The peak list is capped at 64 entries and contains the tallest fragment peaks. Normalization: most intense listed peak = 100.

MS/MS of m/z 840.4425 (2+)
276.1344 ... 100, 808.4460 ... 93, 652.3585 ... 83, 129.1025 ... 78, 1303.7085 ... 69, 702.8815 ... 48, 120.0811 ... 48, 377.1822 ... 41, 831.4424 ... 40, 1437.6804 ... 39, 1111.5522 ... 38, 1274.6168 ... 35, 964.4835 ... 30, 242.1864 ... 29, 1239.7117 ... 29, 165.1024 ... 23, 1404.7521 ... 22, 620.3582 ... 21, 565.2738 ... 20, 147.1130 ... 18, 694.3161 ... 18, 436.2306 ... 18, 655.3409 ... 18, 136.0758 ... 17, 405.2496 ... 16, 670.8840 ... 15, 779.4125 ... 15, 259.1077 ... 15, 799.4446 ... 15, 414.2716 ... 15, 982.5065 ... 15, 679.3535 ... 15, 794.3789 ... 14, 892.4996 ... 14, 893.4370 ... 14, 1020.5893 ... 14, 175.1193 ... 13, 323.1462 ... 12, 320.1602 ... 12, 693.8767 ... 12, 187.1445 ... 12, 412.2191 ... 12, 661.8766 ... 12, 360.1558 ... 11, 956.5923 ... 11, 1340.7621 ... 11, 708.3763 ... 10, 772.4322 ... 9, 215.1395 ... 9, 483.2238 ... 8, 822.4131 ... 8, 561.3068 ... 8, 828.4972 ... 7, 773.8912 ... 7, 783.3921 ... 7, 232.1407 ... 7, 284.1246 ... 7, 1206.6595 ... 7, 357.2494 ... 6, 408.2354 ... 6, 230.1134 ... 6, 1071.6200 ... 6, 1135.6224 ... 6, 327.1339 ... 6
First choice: FQTPADKLAFM(+15.99)GPLK
Confidence in the match: confident, 99%
Other contenders: none in contention
Modified residues: oxidation on M11
Formula: C78H122N18O21S
Explained intensity: 66%
Bond coverage: 12 of 14
Stretches of unproven order: F1-Q2, P13-L14
Peaks accounted for: b(2) (276.1344), precursor-CH4SO²⁺ (808.4460), y(12)²⁺ (652.3585), y(1)-H2O (129.1025), y(12) (1303.7085), y(13)²⁺ (702.8815), imm F (120.0811), b(3) (377.1822), precursor-H2O²⁺ (831.4424), y(2)-H2O (242.1864), y(12)-CH4SO (1239.7117), y(13) (1404.7521), y(12)-CH4SO²⁺ (620.3582), y(1) (147.1130), y(13)-CH4SO²⁺ (670.8840), y(7) (779.4125), b(2)-NH3 (259.1077), y(4) (414.2716), y(8) (892.4996), y(9) (1020.5893), y(13)-H2O²⁺ (693.8767), internal-PADK (412.2191), b(3)-NH3 (360.1558), y(9)-CH4SO (956.5923), y(13)-CH4SO (1340.7621), y(6) (708.3763), y(5) (561.3068), y(8)-CH4SO (828.4972), internal-PAD (284.1246), y(11) (1206.6595), y(3) (357.2494), internal-QT (230.1134), y(10)-CH4SO (1071.6200), y(10) (1135.6224)

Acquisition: The sample derives from Drosophila melanogaster. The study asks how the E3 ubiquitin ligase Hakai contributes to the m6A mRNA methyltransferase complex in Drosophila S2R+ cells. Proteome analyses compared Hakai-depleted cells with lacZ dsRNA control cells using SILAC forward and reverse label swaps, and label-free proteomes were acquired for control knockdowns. Recorded for this sample: strain: S2R+; material: cells; genotype: control knockdown (lacZ dsRNA). The proteins had been digested by trypsin. Acquisition: HCD on Q Exactive Plus.